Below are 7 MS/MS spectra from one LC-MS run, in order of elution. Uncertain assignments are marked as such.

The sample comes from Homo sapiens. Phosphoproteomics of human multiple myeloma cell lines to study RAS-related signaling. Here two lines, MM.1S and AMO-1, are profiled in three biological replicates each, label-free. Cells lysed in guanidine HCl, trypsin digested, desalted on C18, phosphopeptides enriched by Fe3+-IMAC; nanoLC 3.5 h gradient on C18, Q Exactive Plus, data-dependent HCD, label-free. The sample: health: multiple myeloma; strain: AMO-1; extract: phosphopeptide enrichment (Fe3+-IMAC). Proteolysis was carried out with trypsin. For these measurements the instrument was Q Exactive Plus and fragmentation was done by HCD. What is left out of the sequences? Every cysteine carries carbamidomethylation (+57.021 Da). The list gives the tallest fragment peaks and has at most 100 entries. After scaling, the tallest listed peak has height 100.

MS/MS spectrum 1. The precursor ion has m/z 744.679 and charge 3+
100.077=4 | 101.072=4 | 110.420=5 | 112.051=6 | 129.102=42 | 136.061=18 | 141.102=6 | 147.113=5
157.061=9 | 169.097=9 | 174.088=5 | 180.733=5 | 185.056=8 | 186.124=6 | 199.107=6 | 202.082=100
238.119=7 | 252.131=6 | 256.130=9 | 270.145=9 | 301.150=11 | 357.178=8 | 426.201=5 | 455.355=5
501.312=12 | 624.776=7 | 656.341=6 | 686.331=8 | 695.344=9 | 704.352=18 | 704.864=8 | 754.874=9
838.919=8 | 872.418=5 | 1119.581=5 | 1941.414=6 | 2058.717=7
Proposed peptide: SNVSS[Phospho]PATPTASSSSSTTPTRK selected as M+1
Certainty: 75%
Other contenders: SNVS[Phospho]SPATPTASSSSSTTPTRK selected as M+1 [15%]
Neutral mass: 2231.015 Da (M+1 peak)
What each peak is, assuming the first: y1-H2O = 129.102, int(PA-CO) = 141.102, y1 = 147.113, int(PA) = 169.097, a2 = 174.088, b2-NH3 = 185.056, int(TP) = 199.107, b2 = 202.082, int(PAT-H2O) = 252.131, int(PAT) = 270.145, b3 = 301.150, int(PTAS) = 357.178, y4 = 501.312, y14-H2O^2+ = 695.344, y14^2+ = 704.352, y15^2+ = 754.874, y17^2+ = 838.919

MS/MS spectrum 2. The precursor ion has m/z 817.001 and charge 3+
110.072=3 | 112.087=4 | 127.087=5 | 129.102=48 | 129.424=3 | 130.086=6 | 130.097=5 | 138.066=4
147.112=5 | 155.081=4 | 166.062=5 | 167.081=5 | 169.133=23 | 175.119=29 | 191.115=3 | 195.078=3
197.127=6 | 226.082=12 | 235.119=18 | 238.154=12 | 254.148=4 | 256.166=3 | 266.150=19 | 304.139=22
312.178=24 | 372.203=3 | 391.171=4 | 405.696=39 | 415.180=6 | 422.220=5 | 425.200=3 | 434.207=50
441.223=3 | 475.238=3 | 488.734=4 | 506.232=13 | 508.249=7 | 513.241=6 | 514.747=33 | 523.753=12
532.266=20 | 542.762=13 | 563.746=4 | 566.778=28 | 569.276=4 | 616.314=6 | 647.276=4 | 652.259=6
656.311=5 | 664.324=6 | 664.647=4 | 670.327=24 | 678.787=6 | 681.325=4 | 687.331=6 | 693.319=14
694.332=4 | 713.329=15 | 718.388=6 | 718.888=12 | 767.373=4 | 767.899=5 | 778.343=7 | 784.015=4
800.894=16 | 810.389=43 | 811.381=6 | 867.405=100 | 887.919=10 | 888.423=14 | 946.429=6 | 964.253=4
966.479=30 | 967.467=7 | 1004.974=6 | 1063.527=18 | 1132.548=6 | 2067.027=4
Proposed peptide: SSS[Phospho]PHSSPGNTVS[Phospho]PVGPGSQEHR selected as M+1
Certainty: 65%
Other contenders: SS[Phospho]SPHSSPGNTVS[Phospho]PVGPGSQEHR selected as M+1 [20%]; S[Phospho]SSPHSSPGNTVS[Phospho]PVGPGSQEHR selected as M+1 [15%]
Neutral mass: 2447.981 Da (M+1 peak)
What each peak is, assuming the first: imm. H = 110.072, imm. R-NH3 = 112.087, int(PG-CO) = 127.087, int(PG) = 155.081, int(PV-CO) = 169.133, y1 = 175.119, int(PV) = 197.127, int(PH) = 235.119, int(PVG) = 254.148, y2 = 312.178, y7^2+ = 405.696, y8-H2O^2+ = 425.200, y8^2+ = 434.207, y3 = 441.223, int(PHSSP) = 506.232, y10-NH3^2+ = 523.753, y10^2+ = 532.266, y11-H3PO4^2+ = 566.778, y4 = 569.276, y12-H3PO4^2+ = 616.314, y5 = 656.311, y6 = 713.329, parent-H3PO4^3+ = 784.015, y16-H3PO4^2+ = 800.894, y7 = 810.389, y8 = 867.405, y18-H3PO4^2+ = 887.919, y18-H3PO4^2+ isotope = 888.423, y9 = 966.479, y20-H3PO4^2+ = 1004.974, y10 = 1063.527, y11-H3PO4 = 1132.548

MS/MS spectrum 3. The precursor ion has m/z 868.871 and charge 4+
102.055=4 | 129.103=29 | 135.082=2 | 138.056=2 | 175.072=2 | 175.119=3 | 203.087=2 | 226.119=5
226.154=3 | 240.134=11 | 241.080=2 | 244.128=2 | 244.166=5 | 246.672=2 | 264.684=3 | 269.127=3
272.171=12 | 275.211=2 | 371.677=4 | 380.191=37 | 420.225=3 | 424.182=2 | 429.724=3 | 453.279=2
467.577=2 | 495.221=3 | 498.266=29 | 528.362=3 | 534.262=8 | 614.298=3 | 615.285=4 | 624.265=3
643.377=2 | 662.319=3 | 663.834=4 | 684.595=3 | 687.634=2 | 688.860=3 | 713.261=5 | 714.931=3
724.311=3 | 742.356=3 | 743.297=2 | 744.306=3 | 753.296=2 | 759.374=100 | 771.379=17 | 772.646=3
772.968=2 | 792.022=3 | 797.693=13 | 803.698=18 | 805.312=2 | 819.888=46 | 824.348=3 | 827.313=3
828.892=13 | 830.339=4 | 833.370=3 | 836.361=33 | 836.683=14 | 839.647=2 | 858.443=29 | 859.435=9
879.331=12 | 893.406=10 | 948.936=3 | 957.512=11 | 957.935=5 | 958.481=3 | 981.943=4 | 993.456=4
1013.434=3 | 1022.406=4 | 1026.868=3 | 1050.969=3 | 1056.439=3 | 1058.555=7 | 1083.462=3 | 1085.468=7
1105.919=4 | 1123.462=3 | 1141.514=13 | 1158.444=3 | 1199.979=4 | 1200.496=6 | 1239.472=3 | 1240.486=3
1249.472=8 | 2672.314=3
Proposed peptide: SSS[Phospho]QRSPS[Phospho]PGPNHTSN[Deamidated]SSNASNATVVPQNSSAR selected as M+1
Certainty: 30%
Other contenders: SSS[Phospho]QRSPS[Phospho]PGPN[Deamidated]HTSNSSNASNATVVPQNSSAR selected as M+1 [25%]; SSS[Phospho]QRSPS[Phospho]PGPNHTSNSSN[Deamidated]ASNATVVPQNSSAR selected as M+1 [20%]
Neutral mass: 3471.455 Da (M+1 peak)
What each peak is, assuming the first: b2 = 175.072, y1 = 175.119, int(GPN) = 269.127, y7-NH3^2+ = 371.677, y7^2+ = 380.191, y4 = 420.225, y8^2+ = 429.724, y5 = 534.262, b6-H3PO4 = 615.285, y6 = 662.319, b6 = 713.261, y7-NH3 = 742.356, y7 = 759.374, b23^3+ = 805.312, y8 = 858.443, b8-H3PO4 = 879.331, y9 = 957.512, b20-H3PO4^2+ = 1022.406, b19-H2O^2+ = 1026.868, y10 = 1058.555, b21-H2O^2+ = 1105.919, b24-NH3^2+ = 1249.472

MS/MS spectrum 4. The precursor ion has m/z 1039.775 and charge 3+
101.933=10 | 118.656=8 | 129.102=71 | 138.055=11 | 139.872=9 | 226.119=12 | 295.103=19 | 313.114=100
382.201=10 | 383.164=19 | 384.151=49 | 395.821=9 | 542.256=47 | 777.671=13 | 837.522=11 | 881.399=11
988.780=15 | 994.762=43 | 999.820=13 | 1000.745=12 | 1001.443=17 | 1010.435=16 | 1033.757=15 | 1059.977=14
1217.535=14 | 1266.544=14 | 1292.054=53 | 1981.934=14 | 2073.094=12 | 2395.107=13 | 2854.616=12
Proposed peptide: QSNASS[Phospho]DVEVEEKETSVSKEDTDHEEK selected as M+1
Certainty: 30%
Other contenders: QSNAS[Phospho]SDVEVEEKETSVSKEDTDHEEK selected as M+1 [25%]
Neutral mass: 3116.303 Da (M+1 peak)
What each peak is, assuming the first: y1-H2O = 129.102, b3-NH3 = 313.114, b4-H2O = 383.164, b4-NH3 = 384.151, y4 = 542.256, y15^2+ = 881.399, y17-H2O^2+ = 1001.443, y17^2+ = 1010.435, parent-NH3^3+ = 1033.757, y18^2+ = 1059.977, y10 = 1217.535

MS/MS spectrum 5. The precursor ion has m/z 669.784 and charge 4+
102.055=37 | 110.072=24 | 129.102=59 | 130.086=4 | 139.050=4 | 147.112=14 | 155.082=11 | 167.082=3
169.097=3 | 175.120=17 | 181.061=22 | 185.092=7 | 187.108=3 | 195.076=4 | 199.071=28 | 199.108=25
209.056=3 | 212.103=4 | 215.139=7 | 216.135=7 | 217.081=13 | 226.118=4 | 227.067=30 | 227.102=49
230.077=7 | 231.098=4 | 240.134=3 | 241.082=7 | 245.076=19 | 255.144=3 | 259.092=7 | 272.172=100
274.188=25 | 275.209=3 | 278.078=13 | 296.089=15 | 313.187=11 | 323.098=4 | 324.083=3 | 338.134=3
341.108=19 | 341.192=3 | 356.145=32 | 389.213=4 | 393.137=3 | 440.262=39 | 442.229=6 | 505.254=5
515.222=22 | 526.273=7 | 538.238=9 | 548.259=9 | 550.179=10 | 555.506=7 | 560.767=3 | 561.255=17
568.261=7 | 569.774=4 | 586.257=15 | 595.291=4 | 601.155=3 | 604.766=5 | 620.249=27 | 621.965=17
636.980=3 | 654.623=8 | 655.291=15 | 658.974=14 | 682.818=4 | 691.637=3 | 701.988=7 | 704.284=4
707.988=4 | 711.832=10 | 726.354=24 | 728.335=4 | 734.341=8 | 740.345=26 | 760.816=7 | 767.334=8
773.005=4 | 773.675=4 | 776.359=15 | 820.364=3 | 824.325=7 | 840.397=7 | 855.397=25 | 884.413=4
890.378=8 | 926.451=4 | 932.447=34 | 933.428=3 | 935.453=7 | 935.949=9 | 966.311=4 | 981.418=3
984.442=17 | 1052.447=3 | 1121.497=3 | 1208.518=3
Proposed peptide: EDNPEEPSKEITSHEEGGGDVS[Phospho]PR selected as M+1
Certainty: 99%
Other contenders: none
Chemical formula: C105H164N31O49P; Neutral mass: 2675.107 Da (M+1 peak)
What each peak is: a1 = 102.055, imm. H = 110.072, int(PS-H2O) = 167.082, y1 = 175.120, int(PS) = 185.092, int(PE-CO) = 199.108, int(NP) = 212.103, int(IT) = 215.139, int(SK) = 216.135, a2 = 217.081, b2-H2O = 227.067, int(PE) = 227.102, int(DN) = 230.077, int(EE-CO) = 231.098, int(EE-H2O) = 241.082, b2 = 245.076, y2-NH3 = 255.144, int(EE) = 259.092, y2 = 272.172, int(PSK) = 313.187, int(PEE-H2O) = 338.134, b3-H2O = 341.108, y3-H3PO4 = 341.192, int(PEE) = 356.145, y4-H3PO4 = 440.262, int(EPSK) = 442.229, y4 = 538.238, y11-H3PO4^2+ = 561.255, y12-H3PO4^2+ = 604.766, y18^3+ = 654.623, y13-H3PO4^2+ = 655.291, y13^2+ = 704.284, y14-H3PO4^2+ = 711.832, y8-H3PO4 = 726.354, y14^2+ = 760.816, y21^3+ = 773.005, y15-H3PO4^2+ = 776.359, y8 = 824.325, y16-H3PO4^2+ = 840.397, y9-H3PO4 = 855.397, y18-H3PO4^2+ = 932.447, y18^2+ = 981.418, y10-H3PO4 = 984.442, y11-H3PO4 = 1121.497, y12-H3PO4 = 1208.518

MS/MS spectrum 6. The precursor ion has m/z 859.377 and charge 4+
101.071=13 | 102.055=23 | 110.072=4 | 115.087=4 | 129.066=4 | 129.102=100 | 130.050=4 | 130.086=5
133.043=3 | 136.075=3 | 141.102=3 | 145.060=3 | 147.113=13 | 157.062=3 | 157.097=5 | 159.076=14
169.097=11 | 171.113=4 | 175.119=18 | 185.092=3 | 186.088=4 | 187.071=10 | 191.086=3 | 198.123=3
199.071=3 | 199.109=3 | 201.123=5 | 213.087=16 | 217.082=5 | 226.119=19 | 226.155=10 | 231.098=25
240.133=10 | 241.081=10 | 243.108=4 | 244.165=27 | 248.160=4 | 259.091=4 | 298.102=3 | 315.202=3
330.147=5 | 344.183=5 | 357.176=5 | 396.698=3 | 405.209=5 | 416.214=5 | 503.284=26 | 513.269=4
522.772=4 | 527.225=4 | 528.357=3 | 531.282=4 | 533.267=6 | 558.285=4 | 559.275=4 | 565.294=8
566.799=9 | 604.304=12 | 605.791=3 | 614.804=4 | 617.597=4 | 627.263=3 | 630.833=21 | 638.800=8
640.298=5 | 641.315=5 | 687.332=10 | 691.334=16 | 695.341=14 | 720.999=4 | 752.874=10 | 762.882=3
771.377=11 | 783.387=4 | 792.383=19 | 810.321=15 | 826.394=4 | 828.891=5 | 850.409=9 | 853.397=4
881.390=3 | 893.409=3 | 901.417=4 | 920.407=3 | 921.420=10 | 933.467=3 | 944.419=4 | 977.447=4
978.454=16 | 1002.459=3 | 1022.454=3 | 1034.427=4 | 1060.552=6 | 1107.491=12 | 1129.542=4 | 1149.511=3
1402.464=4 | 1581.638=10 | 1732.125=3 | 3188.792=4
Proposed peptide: SDSIRPALNS[Phospho]PVERPSS[Phospho]DQEEGETSAQTER selected as M+2
Certainty: 25%
Other contenders: SDSIRPALNS[Phospho]PVERPS[Phospho]SDQEEGETSAQTER selected as M+2 [20%]; S[Phospho]DSIRPALNS[Phospho]PVERPSSDQEEGETSAQTER selected as M+2 [10%]; S[Phospho]DSIRPALNSPVERPSS[Phospho]DQEEGETSAQTER selected as M+2 [10%]
Neutral mass: 3433.479 Da (M+2 peak)
What each peak is, assuming the first: imm. Q = 101.071, imm. E = 102.055, y1 = 175.119, y7^2+ = 396.698, y3 = 405.209, y4 = 533.267, b5 = 559.275, y5 = 604.304, y6 = 691.334, y7 = 792.383, b15^2+ = 850.409, y8 = 921.420, y9 = 978.454, y10 = 1107.491

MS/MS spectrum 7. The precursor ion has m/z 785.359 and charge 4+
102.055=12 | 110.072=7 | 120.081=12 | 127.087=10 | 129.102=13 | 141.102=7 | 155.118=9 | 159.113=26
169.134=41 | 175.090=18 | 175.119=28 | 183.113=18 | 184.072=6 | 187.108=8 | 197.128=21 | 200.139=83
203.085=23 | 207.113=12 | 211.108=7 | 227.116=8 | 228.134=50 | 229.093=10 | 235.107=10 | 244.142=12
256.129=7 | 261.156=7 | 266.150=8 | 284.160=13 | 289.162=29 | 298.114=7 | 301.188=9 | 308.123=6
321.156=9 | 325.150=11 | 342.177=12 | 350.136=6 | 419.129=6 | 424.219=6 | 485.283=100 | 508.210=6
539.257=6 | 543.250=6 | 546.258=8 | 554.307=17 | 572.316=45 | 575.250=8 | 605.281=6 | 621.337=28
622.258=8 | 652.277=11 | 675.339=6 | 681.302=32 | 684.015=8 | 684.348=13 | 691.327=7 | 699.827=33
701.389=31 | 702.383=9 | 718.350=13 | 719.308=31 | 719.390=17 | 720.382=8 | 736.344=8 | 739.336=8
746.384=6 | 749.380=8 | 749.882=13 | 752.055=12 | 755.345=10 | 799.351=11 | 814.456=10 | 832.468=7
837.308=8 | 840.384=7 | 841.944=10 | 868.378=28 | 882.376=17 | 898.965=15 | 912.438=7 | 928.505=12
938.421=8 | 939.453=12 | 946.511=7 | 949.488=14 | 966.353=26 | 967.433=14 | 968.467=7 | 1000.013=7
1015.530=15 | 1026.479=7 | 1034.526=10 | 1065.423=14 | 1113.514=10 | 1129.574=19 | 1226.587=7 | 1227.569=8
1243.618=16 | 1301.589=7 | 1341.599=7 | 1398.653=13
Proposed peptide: SRPS[Phospho]EAEEVPVSFDQPPEGSHLPCYNK selected as M+2
Certainty: 85%
Other contenders: none
Chemical formula: C132H199N36O49PS; Neutral mass: 3137.407 Da (M+2 peak)
What each peak is: imm. E = 102.055, imm. H = 110.072, imm. F = 120.081, y1-H2O = 129.102, b2-NH3 = 227.116, b2 = 244.142, y2 = 261.156, y3 = 424.219, b5-H3PO4 = 539.257, y5 = 681.302, y18^3+ = 691.327, y12^2+ = 699.827, b7-H3PO4 = 739.336, y13-NH3^2+ = 755.345, b7 = 837.308, b8-H3PO4 = 868.378, y16^2+ = 938.421, b8 = 966.353, b9-H3PO4 = 967.433, b9 = 1065.423, y11 = 1301.589, y12 = 1398.653